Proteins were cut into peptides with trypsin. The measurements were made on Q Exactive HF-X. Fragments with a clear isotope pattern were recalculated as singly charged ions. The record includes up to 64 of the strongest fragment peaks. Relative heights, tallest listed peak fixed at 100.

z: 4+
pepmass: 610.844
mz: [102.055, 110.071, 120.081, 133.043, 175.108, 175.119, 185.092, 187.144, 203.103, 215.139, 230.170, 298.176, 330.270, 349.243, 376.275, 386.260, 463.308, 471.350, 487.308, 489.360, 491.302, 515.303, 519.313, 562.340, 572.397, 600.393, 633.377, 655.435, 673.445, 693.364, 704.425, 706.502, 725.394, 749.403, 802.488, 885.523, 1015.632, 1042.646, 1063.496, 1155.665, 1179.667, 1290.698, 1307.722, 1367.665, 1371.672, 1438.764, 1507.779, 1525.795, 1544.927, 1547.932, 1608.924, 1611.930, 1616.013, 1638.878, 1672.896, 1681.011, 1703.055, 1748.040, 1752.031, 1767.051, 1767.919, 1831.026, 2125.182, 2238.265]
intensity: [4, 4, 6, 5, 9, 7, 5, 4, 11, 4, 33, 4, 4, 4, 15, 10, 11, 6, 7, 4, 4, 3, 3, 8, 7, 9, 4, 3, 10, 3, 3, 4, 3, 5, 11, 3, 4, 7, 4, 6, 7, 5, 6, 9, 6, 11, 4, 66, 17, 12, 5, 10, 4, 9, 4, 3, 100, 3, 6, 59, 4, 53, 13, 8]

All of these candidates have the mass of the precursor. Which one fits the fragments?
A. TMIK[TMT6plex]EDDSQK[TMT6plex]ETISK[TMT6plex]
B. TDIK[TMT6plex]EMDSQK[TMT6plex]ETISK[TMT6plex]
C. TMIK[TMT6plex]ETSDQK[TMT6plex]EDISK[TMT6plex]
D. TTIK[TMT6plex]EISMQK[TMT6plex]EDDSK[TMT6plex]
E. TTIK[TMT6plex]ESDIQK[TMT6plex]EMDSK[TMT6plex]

(D)
The b and y ion matches total 2 for A, 2 for B, 2 for C, 14 for D and 9 for E.

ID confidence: 99%
Labelled peaks:
102.055 → imm. E
175.108 → a2
185.092 → b2-H2O
203.103 → b2
230.170 → tag ion
298.176 → b3-H2O
376.275 → y1
463.308 → y2
572.397 → TIK[TMT6plex] internal
600.393 → IK[TMT6plex]E internal
655.435 → b4-H2O
673.445 → b4
693.364 → y4
802.488 → b5
1179.667 → y6
1290.698 → y7-NH3
1307.722 → y7
1438.764 → y8
1507.779 → y9-H2O
1525.795 → y9
1638.878 → y10
1767.919 → y11
2125.182 → y12
2238.265 → y13